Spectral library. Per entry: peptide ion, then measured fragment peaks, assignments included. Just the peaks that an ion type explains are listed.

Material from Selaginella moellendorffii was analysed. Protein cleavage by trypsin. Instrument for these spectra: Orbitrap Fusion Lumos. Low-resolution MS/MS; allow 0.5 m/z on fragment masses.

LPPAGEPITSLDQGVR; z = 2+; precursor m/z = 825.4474
459.4	12	y4
565.5	13	b6
720.6	40	y14++
769.3	100	y15++
775.6	15	b8
816.7	41	precursor-H2O++
1085.8	56	y10
1086.8	24	y10 iso1
1191.9	14	b12
1271.8	14	y12
1440.0	43	y14
1441.1	22	y14 iso1
Confidence: 99%

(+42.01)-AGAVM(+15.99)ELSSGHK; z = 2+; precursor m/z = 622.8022
242.1	24	b3
341.3	25	y3 or b4
428.4	16	y4
488.4	16	b5
502.5	44	y9++
515.5	42	y5
516.4	9	y5 iso1
566.5	61	y11++
611.6	11	y6-NH3
613.8	100	precursor-H2O++
730.6	11	b7
740.6	41	y7-NH3
741.6	22	y7-NH3 iso1
757.5	41	y7
758.5	16	y7 iso1
886.6	16	b9-H2O or y8-H2O
887.6	98	y8-NH3 or b9-NH3
904.6	98	y8
905.6	37	y8 iso1
1003.8	38	y9
1004.8	14	y9 iso1
1098.7	17	b11
1099.6	9	b11 iso1
Confidence: 99%

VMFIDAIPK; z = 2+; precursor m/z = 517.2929
231.1	13	b2
244.3	6	y2
508.5	45	precursor-H2O++
543.5	8	y5
656.5	13	y6
790.7	11	b7
803.6	100	y7
804.6	37	y7 iso1
869.7	7	b8-H2O
Confidence: 90%

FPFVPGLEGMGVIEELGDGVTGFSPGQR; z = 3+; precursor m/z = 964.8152
457.4	54	y4
491.4	24	b4
544.5	59	y5
545.5	9	y5 iso1
691.6	13	y6
748.7	57	y7
749.7	17	y7 iso1
849.6	54	y8
850.7	20	y8 iso1
858.9	12	b16++
944.9	16	b18++ or b9
973.1	13	b19++
1005.8	12	y10
1022.9	100	b20++
1068.2	12	y21++
1073.5	60	b21++
1093.0	45	b22-H2O++
1102.0	9	b22++
1175.2	48	b23++
1177.8	16	y12
1193.0	21	y24-H2O++
1202.0	9	y24++
1210.0	13	b24-H2O++
1219.1	67	b24++
1231.9	22	b12
1232.9	10	b12 iso1
1345.0	22	b13
1346.0	13	b13 iso1
1474.0	10	b14
1716.2	12	b16
1717.3	9	b16 iso1
Confidence: 99%